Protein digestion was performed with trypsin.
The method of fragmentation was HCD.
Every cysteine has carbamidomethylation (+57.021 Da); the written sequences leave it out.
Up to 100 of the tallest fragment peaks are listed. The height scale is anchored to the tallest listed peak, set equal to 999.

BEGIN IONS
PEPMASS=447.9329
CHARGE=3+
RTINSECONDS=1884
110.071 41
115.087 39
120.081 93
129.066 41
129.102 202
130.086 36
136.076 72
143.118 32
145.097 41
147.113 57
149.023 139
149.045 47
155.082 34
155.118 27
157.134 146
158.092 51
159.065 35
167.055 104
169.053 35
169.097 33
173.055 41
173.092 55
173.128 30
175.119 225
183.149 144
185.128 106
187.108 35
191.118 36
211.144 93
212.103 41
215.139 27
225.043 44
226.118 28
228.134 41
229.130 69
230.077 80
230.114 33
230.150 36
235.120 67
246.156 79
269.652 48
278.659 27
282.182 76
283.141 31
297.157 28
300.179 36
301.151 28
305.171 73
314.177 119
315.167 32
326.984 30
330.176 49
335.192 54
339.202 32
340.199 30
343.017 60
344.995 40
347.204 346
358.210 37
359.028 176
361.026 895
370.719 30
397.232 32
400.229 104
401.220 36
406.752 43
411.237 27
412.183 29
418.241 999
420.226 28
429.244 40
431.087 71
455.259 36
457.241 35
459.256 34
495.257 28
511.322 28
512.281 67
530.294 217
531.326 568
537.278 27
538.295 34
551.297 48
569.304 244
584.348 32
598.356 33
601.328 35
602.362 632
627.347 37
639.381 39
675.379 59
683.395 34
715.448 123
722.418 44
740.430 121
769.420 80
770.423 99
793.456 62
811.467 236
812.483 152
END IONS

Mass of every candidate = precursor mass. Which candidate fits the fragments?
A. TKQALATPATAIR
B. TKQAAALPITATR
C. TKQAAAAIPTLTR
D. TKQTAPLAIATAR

D

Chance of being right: 98%
Marked peaks: 175.119 y1, 246.156 y2, 347.204 y3, 418.241 y4, 531.326 y5, 602.362 y6, 715.448 y7, 406.752 y8(2+), 230.150 b2, 358.210 b3, 459.256 b4, 530.294 b5, 627.347 b6, 314.177 b6(2+), 740.430 b7, 370.719 b7(2+), 811.467 b8, 158.092 y1-NH3, 229.130 y2-NH3, 330.176 y3-NH3, 400.229 y4-H2O, 340.199 b3-H2O, 512.281 b5-H2O, 305.171 b6-H2O(2+), 722.418 b7-H2O, 793.456 b8-H2O, 397.232 b8-H2O(2+), 145.097 int TA-CO, 155.082 int TA-H2O, 157.134 int LA-CO, 169.097 int AP, 173.092 int TA, 183.149 int PL-CO, 185.128 int LA, 211.144 int PL, 212.103 int QT-H2O, 230.114 int QT, 282.182 int APL, 283.141 int QTA-H2O, 301.151 int QTA, 429.244 int KQTA